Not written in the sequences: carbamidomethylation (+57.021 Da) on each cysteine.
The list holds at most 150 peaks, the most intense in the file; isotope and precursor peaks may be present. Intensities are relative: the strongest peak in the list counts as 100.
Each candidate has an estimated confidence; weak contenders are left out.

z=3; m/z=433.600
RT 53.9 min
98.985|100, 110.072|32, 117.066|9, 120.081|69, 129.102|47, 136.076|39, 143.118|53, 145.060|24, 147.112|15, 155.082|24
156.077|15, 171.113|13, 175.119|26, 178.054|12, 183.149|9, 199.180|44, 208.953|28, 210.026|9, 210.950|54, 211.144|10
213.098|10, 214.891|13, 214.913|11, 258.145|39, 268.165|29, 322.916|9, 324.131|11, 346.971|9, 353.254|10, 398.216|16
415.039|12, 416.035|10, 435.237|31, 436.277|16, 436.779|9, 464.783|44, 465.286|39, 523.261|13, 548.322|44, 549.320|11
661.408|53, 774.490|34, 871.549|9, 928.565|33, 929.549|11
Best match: SGLIGPLIICKK [50%]; else SGLIGPLLICKK [50%]
Leucine and isoleucine cannot be told apart here.
Assigned peaks (best match): 117.066 -> a2+ | 129.102 -> y1-H2O+ | 145.060 -> b2+ | 147.112 -> y1+ | 258.145 -> b3+ | 268.165 -> internal-IGP | 435.237 -> y3+ | 436.277 -> y7++ | 436.779 -> y7++ M+1 | 464.783 -> y8++ | 465.286 -> y8++ M+1 | 548.322 -> y4+ | 661.408 -> y5+ | 774.490 -> y6+ | 871.549 -> y7+ | 928.565 -> y8+

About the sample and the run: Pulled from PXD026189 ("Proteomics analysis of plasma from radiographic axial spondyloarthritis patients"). Biological source: Homo sapiens. Conditions of this sample: material: depleted plasma; treatment: adalimumab; clinical group: axial spondyloarthritis, responder. For digestion, trypsin was used. The mass spectrometer was Q Exactive HF.